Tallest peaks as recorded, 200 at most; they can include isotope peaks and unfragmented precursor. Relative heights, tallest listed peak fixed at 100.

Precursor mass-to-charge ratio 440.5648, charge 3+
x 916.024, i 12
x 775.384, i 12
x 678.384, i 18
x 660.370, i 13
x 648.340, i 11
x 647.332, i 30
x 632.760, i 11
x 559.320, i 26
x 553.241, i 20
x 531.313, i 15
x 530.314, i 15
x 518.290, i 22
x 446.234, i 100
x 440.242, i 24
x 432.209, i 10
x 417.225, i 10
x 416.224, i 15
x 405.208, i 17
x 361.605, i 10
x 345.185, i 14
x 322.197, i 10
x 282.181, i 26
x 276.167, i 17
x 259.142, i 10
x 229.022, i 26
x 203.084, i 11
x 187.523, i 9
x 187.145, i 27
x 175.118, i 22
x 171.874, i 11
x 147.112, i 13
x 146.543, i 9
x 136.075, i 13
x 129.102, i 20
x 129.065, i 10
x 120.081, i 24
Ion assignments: 175.118: y1; 276.167: y2; 405.208: y3; 518.290: y4; 647.332: y5; 775.384: y6; 432.209: b4; 259.142: y2-NH3; 648.340: y5 isotope
Top hit: DKSTLQEIETR
Probability: 99%
Mods: none; Calculated monoisotopic mass: 1318.6729 Da; Precursor error: -0.2 ppm; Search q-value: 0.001; From protein: Ephexin-1 (NGEF, Q8N5V2); Protein positions: 184-194; Order not fixed by the main ion series: D1-T4

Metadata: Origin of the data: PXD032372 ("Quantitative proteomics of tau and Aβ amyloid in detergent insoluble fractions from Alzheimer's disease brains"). The sample under study is from Homo sapiens. Sarkosyl-insoluble pellets from frontal cortex of Alzheimer's disease brains were analysed by quantitative proteomics to measure amyloid-beta and tau peptides and their modifications. All runs are from AD brains; there is no control group. Recorded for this sample: material: frontal cortex; clinical group: Alzheimer's disease. Protease for the digest: trypsin. Tandem mass spectra were obtained on Orbitrap Eclipse by means of HCD fragmentation.